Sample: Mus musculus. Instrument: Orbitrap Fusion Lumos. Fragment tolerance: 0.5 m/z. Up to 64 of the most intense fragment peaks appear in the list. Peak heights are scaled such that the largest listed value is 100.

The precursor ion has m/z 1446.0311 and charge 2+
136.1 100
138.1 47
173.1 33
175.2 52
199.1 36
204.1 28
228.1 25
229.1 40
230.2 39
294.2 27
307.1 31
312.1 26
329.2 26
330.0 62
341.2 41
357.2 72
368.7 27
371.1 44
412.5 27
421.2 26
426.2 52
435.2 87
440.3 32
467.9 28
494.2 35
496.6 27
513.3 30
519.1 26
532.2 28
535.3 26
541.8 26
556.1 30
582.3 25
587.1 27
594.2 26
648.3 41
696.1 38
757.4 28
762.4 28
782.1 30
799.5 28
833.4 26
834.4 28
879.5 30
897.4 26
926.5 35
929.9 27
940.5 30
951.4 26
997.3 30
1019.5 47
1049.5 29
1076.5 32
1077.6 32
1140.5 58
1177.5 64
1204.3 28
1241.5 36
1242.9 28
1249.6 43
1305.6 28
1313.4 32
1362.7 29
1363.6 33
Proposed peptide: no confident match